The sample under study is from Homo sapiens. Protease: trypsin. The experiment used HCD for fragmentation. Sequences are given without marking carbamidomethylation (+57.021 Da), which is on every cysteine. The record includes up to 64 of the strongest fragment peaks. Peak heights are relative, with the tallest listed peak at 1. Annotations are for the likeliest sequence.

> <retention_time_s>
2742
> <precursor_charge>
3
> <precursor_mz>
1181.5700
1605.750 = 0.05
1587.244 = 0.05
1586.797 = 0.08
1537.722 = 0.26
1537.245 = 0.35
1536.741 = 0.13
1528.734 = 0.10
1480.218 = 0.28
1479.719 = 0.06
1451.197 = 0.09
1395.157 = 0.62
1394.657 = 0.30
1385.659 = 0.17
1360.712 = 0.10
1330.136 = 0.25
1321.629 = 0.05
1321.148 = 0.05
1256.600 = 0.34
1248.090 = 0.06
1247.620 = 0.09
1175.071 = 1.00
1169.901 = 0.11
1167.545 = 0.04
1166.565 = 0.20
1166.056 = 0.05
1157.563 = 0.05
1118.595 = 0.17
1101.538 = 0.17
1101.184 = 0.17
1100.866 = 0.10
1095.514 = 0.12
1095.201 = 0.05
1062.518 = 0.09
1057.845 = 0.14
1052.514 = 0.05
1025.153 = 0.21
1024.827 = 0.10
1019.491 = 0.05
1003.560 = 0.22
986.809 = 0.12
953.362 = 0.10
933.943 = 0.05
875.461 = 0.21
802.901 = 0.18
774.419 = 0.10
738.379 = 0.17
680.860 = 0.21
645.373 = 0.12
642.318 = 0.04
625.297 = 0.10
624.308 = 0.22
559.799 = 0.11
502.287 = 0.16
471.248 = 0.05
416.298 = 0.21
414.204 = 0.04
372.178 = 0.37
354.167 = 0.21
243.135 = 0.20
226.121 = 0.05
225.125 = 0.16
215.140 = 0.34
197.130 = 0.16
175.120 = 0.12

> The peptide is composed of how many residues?
The peptide has 29 residues.

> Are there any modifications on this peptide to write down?
None.

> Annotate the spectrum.
| m/z | ion |
|---|---|
| 175.120 | y1 +R |
| 416.298 | y3 +KI |
| 645.373 | y5 +ND |
| 774.419 | y6 +E |
| 875.461 | y7 +T |
| 1003.560 | y8 +K |
| 502.287 | y8^2+ |
| 1118.595 | y9 +D |
| 559.799 | y9^2+ |
| 1247.620 | y10 +E |
| 624.308 | y10^2+ |
| 1360.712 | y11 +L |
| 680.860 | y11^2+ |
| 738.379 | y12^2+ +D |
| 802.901 | y13^2+ +E |
| 933.943 | y15^2+ +FD |
| 1062.518 | y17^2+ +KE |
| 1175.071 | y19^2+ +PQ |
| 1256.600 | y20^2+ +Y |
| 1330.136 | y21^2+ +F |
| 1394.657 | y22^2+ +E |
| 1451.197 | y23^2+ +I |
| 1479.719 | y24^2+ +G |
| 1536.741 | y25^2+ +N |
| 1057.845 | y26^3+ +V |
| 1100.866 | y27^3+ +E |
| 243.135 | b2 +EL |
| 372.178 | b3 +E |
| 471.248 | b4 +V |
| 642.318 | b6 +NG |
| 1586.797 | y13-H2O |
| 1166.056 | y19-H2O^2+ |
| 1166.565 | y19-NH3^2+ |
| 1248.090 | y20-NH3^2+ |
| 1321.148 | y21-H2O^2+ |
| 1321.629 | y21-NH3^2+ |
| 1385.659 | y22-H2O^2+ |
| 225.125 | b2-H2O |
| 354.167 | b3-H2O |
| 625.297 | b6-NH3 |
| 215.140 | a2 |
| 226.121 | int PQ |
| 414.204 | int NGIE |
| 1395.157 | y22^2+ M+1 |
| 1537.245 | y25^2+ M+1 |

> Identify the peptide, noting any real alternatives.
ELEVNGIEFYPQKEFDEDLEDKTENDKIR
P(correct): 0.99